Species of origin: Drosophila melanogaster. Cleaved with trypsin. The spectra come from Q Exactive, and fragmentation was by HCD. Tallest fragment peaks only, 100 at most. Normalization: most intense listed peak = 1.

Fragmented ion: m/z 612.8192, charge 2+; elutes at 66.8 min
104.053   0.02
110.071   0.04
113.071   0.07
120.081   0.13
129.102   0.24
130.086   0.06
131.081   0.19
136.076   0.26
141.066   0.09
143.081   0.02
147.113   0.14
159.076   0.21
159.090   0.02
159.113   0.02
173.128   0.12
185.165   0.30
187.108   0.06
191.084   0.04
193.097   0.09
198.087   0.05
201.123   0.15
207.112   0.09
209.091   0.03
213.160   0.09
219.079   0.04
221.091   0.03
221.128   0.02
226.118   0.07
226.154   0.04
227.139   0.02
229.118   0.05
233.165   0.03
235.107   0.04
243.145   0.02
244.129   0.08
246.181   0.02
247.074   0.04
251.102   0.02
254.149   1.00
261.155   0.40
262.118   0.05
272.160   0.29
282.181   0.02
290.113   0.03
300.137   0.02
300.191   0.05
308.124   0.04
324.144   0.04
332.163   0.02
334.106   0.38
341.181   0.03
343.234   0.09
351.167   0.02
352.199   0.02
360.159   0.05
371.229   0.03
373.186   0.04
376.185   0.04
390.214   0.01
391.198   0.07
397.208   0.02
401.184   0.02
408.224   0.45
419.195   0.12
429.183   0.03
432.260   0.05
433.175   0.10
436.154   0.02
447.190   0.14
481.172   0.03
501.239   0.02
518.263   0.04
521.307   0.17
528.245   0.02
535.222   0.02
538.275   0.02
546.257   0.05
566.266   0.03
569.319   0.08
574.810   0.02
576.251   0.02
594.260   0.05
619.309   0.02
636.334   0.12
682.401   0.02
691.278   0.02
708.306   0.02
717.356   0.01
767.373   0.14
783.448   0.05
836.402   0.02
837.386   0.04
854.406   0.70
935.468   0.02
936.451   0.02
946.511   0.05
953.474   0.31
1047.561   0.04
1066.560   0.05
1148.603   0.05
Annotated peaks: 104.053 is M immonium, 120.081 is F immonium, 129.102 is y1-H2O, 130.086 is y1-NH3, 131.081 is a2, 141.066 is b2-H2O, 147.113 is y1, 159.076 is b2, 159.113 is int. VS-CO, 173.128 is int. SL-CO, 185.165 is int. LV-CO, 187.108 is int. VS, 191.084 is int. SM-CO, 201.123 is int. SL, 213.160 is int. LV, 219.079 is int. SM, 229.118 is int. DI, 243.145 is y2-H2O, 244.129 is y2-NH3, 247.074 is int. MD, 254.149 is b3-H2O, 261.155 is y2, 262.118 is int. FN, 272.160 is b3, 282.181 is int. SLV-H2O, 300.191 is int. SLV, 334.106 is int. SMD, 343.234 is a4, 360.159 is int. MDI, 371.229 is b4, 376.185 is int. DIF, 390.214 is y3-H2O, 391.198 is y3-NH3, 408.224 is y3, 419.195 is y7-NH3++, 433.175 is int. VSMD, 447.190 is int. SMDI, 521.307 is y4, 619.309 is y5-NH3, 636.334 is y5, 767.373 is y6, 836.402 is y7-H2O, 837.386 is y7-NH3, 854.406 is y7, 935.468 is y8-H2O, 936.451 is y8-NH3, 953.474 is y8, 1066.560 is y9
Top candidate: ASLVSMDIFNK (0.99)
PTMs: none; Chemical formula: C54H89N13O17S; Calculated monoisotopic mass: 1223.6220 Da; Precursor mass error: +1.5 ppm; Bond coverage: 9 of 10; Protein match: FACT complex subunit spt16 (dre4, Q8IRG6); Location: 187-197; Taxon: Drosophila melanogaster; Neutral mass: 1223.624 Da